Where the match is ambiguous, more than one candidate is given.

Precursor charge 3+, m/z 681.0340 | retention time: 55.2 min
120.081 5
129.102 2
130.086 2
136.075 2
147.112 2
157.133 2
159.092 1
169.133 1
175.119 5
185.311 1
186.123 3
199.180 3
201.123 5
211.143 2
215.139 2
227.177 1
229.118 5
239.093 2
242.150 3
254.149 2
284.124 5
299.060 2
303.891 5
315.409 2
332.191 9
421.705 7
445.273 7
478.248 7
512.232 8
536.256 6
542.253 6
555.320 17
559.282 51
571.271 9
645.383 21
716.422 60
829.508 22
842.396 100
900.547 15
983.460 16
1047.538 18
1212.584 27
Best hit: RVTSDPADIDAALASILGGAK - confident, 99%
Chemical formula: C87H149N25O31
Mass error: -2.4 ppm
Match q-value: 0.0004
Observed mass: 2040.080 Da
Residues whose order the peaks leave open: R1-D5, P6-D8, D10-A11, S15-I16, G18-A20
Peak identities: 147.112 (y1) | 332.191 (y4) | 445.273 (y5) | 645.383 (y7) | 716.422 (y8) | 829.508 (y9) | 900.547 (y10) | 559.282 (b5) | 842.396 (b8) | 421.705 (b8^2+) | 478.248 (b9^2+) | 571.271 (b11^2+) | 1212.584 (b12) | 129.102 (y1-H2O) | 130.086 (y1-NH3) | 201.123 (y2-NH3) | 120.081 (b2-NH3^2+) | 542.253 (b5-NH3) | 229.118 (int DI) | 284.124 (int DPA) | 512.232 (int PADID)

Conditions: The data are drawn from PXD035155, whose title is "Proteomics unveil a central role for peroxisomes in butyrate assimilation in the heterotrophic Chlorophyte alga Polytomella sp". The sample material stems from Polytomella sp. SAG 198.80. Recorded for this sample: strain: SAG 198.80; material: cells; medium: HAP medium with acetate (1 gC/L); time: exponential growth phase. Cleavage enzyme: trypsin. Instrument for these spectra: Q Exactive HF.